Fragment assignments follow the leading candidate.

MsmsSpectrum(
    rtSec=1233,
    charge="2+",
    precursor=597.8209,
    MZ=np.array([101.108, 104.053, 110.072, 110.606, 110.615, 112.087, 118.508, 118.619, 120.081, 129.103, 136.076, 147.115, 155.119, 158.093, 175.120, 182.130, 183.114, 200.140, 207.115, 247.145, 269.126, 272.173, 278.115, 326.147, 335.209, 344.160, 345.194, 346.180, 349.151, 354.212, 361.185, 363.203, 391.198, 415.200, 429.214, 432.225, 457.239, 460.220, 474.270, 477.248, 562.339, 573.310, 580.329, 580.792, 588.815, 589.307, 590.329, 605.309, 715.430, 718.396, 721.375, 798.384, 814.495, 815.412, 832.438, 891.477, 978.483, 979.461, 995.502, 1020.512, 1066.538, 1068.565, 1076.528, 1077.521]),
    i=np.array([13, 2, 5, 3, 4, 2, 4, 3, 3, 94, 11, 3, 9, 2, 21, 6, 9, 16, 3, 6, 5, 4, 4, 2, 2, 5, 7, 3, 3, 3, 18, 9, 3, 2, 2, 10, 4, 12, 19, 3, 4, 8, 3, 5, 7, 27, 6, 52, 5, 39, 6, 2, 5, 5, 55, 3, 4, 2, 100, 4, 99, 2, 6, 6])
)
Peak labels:
mz,ion
175.120,y1
361.185,y3
474.270,y4
605.309,y5
718.396,y6
832.438,y7
995.502,y8
1066.538,y9
200.140,b2
363.203,b3
477.248,b4
590.329,b5
721.375,b6
891.477,b8
1020.512,b9
158.093,y1-17
344.160,y3-17
457.239,y4-17
815.412,y7-17
978.483,y8-17
182.130,b2-18
183.114,b2-17
345.194,b3-18
346.180,b3-17
460.220,b4-17
573.310,b5-17
101.108,a1
335.209,a3
562.339,a5
588.815,precursor-18(2+)
589.307,precursor-17(2+)
278.115,internal YN
349.151,internal AYN
391.198,internal YNL
104.053,Imm-M
112.087,Imm-R-17
136.076,Imm-Y
Ranking:
- KAYNLMIGER	secure
Chemical formula: C52H87N15O15S; Theoretical neutral mass: 1193.6227 Da; Matched intensity: 75%; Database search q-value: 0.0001; Source protein: Cell shape-determining protein MreB (mreB, A0A1M6FJQ7); Stretches of unproven order: none

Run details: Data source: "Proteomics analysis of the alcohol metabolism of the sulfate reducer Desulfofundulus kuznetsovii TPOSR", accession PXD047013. Sample origin: Desulfofundulus sp. TPOSR. Sample conditions: strain: TPOSR (DSM 110707); genome: GCF_011393055.1; material: cells; treatment: lactate (20 mM) as electron donor; time: mid-exponential phase. Digestion protease: trypsin. Acquisition: HCD on Orbitrap Exploris 480.